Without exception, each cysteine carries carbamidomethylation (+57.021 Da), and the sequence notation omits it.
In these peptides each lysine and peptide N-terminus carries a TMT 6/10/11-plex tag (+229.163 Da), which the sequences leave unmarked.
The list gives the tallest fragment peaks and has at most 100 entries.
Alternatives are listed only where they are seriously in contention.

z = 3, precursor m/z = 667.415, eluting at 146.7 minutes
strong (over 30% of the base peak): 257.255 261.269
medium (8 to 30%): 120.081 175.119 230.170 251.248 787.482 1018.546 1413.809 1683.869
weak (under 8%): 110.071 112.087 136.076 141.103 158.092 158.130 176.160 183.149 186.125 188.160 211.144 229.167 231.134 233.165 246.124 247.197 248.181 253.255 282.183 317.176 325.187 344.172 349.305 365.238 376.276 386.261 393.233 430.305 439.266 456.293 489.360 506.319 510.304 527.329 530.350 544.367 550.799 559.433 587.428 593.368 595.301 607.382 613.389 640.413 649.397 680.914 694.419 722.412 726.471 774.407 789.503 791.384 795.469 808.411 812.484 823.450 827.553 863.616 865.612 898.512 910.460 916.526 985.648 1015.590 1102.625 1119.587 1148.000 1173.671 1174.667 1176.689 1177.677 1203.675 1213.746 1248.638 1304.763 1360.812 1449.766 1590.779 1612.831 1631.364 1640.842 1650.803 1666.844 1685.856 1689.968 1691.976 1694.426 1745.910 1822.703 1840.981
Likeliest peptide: KPLTSVEFIAPLAR - 0.99
Modified residues: only the fixed ones | Theoretical neutral mass: 1999.2236 Da | Observed mass: 1999.223 Da | Stretches of unproven order: P2-L3, P11-A13
Marked peaks: 230.170 = intact tag, 1413.809 = y13, 175.119 = y1, 787.482 = y7, 120.081 = Imm-F, 916.526 = y8, 1102.625 = y10, 527.329 = y5, 456.293 = y4, 1203.675 = y11, 640.413 = y6, 587.428 = b1, 439.266 = y4-NH3, 1015.590 = y9, 158.092 = y1-NH3, 607.382 = b7^2+, 985.648 = b5, 898.512 = y8-H2O, 1360.812 = b8, 559.433 = a1, 1213.746 = b7, 680.914 = b8^2+, 282.183 = int(IAP), 112.087 = Imm-R-NH3, 510.304 = y5-NH3

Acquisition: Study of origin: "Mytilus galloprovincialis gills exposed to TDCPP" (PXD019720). The sample under study is from Mytilus galloprovincialis. Conditions of this sample: run type: fraction series; material: gills; mixed conditions: control, solvent control (acetone) and TDCPP 10 µg/L at 7 and 28 days; extract: high pH reversed-phase peptide fraction; fraction: fraction 8. Cleaved with trypsin. Instrument: LTQ Orbitrap Elite.